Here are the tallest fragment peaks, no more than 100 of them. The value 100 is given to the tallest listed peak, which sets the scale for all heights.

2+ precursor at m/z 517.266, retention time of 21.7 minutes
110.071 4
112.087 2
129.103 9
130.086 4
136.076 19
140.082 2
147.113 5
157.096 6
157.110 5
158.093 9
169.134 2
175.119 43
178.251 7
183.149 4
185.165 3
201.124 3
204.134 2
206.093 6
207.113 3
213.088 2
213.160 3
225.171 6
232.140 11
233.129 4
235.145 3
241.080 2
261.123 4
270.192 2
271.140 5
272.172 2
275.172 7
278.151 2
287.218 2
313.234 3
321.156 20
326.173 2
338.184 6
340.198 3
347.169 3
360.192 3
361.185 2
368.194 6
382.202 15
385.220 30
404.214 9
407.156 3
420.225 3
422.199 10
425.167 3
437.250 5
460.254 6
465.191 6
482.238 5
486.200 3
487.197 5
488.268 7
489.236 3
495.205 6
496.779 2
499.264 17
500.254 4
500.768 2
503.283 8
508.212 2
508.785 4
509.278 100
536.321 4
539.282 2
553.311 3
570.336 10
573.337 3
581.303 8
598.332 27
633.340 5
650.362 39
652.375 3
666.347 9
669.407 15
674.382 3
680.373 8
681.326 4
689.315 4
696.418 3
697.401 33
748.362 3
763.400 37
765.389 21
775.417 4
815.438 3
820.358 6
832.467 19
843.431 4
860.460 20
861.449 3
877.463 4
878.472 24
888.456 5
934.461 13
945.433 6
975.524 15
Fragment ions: 147.113 is y1+ +K, 275.172 is y3+ +GA, 404.214 is y4+ +E, 503.283 is y5+ +V, 666.347 is y6+ +Y, 763.400 is y7+ +P, 382.202 is y7++, 934.461 is y9+ +GN, 157.096 is b2+ +VG, 271.140 is b3+ +N, 368.194 is b4+ +P, 130.086 is y1-NH3+, 201.124 is y2-NH3+, 129.103 is a2+, 340.198 is a4+, 136.076 is immonium Y
Possible peptides:
- VGNPYVEGAK (confidence 90%)
Modified residues: none; Elemental formula: C46H72N12O15; Theoretical neutral mass: 1032.5240 Da; Share of listed intensity explained: 18%; Backbone bonds with an ion: 8 of 9; From protein: Large ribosomal subunit protein bL21 (rplU, Q2RL02); Protein's organism: Moorella thermoacetica; Neutral mass: 1032.517 Da; Order not shown by the fragments: G8-A9
Looks chimeric with: RLDNVVYR, charge 2, m/z 517.79; its peaks: 175.119 is y1+, 270.192 is b2+, 338.184 is y2+, 385.220 is b3+, 437.250 is y3+, 499.264 is b4+, 536.321 is y4+, 598.332 is b5+, 650.362 is y5+, 697.401 is b6+, 765.389 is y6+, 860.460 is b7+, 878.472 is y7+

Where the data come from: The sample is from Moorella thermoacetica ATCC 39073. Sample details: strain: ATCC 39073. Digested with trypsin. Precursors were fragmented using HCD; instrument: Orbitrap Fusion Lumos.